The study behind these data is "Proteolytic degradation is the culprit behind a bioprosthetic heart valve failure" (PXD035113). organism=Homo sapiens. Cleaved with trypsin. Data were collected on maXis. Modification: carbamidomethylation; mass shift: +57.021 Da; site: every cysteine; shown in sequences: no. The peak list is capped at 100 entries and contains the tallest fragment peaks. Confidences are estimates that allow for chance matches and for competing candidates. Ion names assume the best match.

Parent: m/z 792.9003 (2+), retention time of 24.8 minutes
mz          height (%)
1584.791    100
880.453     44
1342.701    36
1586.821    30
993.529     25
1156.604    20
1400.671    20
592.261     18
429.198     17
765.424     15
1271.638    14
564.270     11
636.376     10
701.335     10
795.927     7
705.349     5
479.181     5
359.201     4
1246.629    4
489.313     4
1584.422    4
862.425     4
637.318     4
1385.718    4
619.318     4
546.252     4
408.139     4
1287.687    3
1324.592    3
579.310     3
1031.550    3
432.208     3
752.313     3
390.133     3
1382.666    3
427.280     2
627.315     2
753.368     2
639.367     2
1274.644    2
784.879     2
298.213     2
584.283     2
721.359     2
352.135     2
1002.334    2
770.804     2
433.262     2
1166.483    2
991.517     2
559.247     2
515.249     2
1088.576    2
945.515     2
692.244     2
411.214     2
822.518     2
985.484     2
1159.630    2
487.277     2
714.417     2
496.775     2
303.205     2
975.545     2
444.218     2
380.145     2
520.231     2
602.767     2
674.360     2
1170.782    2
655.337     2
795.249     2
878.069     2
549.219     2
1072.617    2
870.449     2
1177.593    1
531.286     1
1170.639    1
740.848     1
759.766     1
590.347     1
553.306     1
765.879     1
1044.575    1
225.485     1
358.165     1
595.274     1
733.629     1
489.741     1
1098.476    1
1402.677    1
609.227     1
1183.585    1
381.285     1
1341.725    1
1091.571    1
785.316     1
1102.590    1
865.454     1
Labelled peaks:
internal-EDY: 408.139
b4: 429.198
y7-NH3 2+: 432.208
internal-N(deam)EFS: 479.181
y4: 489.313
a5: 564.270
b5: 592.261
y10-H2O 2+: 627.315
y5: 636.376
b6: 705.349
y6: 765.424
y7: 880.453
y8: 993.529
y9: 1156.604
b10-NH3: 1166.483
y10: 1271.638
y11-H2O: 1382.666
y11: 1400.671
precursor: 1584.791
Match: AIEDYIN(deam)EFSVRK 99%
Modifications: deamidation on N7
Molecular formula: C71H109N17O24
Calculated mass: 1583.7831 Da
Bond coverage: 8 of 12
Protein's organism: Homo sapiens
Precursor neutral mass: 1583.786 Da